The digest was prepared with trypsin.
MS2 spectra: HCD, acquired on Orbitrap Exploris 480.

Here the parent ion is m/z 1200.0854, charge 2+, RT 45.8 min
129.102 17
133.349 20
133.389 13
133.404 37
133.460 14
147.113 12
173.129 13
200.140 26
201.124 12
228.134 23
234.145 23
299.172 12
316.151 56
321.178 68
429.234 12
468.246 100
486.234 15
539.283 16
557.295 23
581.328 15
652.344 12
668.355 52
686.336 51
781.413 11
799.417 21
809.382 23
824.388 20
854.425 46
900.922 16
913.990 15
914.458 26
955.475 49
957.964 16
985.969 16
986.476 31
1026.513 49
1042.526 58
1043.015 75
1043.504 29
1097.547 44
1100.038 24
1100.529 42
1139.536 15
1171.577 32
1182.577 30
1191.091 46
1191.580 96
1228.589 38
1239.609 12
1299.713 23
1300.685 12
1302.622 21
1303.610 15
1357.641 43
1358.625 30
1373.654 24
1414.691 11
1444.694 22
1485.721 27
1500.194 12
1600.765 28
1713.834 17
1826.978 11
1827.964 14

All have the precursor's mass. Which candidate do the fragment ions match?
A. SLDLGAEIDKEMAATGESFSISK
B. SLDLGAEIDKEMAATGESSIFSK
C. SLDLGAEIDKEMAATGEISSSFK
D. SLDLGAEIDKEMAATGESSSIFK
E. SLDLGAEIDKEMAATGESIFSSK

Answer: E, SLDLGAEIDKEMAATGESIFSSK.

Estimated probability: 0.99
Assigned peaks:
y1+	147.113
y2+	234.145
y3+	321.178
y4+	468.246
y5+	581.328
y6+	668.355
y8+	854.425
y9+	955.475
y10+	1026.513
y11+	1097.547
y12+	1228.589
y13+	1357.641
y14+	1485.721
y15+	1600.765
y16+	1713.834
y19++	985.969
y21++	1100.038
b2+	201.124
b3+	316.151
b4+	429.234
b6+	557.295
b7+	686.336
b8+	799.417
b9+	914.458
b10+	1042.526
b11+	1171.577
b12+	1302.622
b13+	1373.654
b14+	1444.694
y1-H2O+	129.102
b6-H2O+	539.283
b8-H2O+	781.413
b18-H2O++	900.922
b19-NH3++	957.964
a2+	173.129
precursor-H2O++	1191.091
precursor-NH3++	1191.580
y19++ isotope	986.476